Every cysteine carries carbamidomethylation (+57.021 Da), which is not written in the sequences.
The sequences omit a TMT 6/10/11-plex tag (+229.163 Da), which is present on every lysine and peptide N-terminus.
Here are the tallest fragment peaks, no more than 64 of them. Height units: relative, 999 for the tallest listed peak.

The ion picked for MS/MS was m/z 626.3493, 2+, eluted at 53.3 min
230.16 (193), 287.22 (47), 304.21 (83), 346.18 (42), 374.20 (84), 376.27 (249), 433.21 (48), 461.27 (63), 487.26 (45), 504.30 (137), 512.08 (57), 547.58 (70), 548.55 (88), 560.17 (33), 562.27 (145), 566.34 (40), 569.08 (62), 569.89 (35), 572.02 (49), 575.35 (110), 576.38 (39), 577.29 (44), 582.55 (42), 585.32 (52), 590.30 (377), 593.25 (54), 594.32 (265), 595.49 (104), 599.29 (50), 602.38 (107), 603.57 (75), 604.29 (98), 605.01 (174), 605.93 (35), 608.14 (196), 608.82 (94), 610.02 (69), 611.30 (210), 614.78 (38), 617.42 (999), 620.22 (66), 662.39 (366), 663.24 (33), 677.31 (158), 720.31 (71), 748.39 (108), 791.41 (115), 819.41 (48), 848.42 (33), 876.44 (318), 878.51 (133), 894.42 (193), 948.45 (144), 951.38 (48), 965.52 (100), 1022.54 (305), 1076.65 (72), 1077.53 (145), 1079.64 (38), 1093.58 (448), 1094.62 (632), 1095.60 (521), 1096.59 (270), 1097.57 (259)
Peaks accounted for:
617.42 parent-H2O^2
590.30 b4
662.39 y4
876.44 b7
376.27 y1
677.31 b5
562.27 a4
948.45 y7-NH3
504.30 y2
878.51 y6
791.41 y5
575.35 y3
748.39 b6
965.52 y7
374.20 b2
461.27 b3
433.21 a3
287.22 b1
487.26 y2-NH3
346.18 a2
576.38 y3 13C
848.42 a7
663.24 y4 13C
Peptide call: GSSESAQK
Est. probability: 0.99
Also possible: none found
Modifications: only the fixed ones
Chemical formula: C46[13C]8H92N12[15N]2O19
Precursor mass error: -2.5 ppm
Intensity explained: 41%
Cleavages seen: 7 of 7
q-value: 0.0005
Precursor neutral mass: 1250.684 Da
Specificity: one end was not made by the enzyme
Residues whose order the peaks leave open: none

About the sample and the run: Derived from Rattus norvegicus. enzyme=trypsin. Spectra were acquired by CID fragmentation; the instrument was Orbitrap Fusion Lumos. MS2 resolution: low (0.5 m/z tolerance).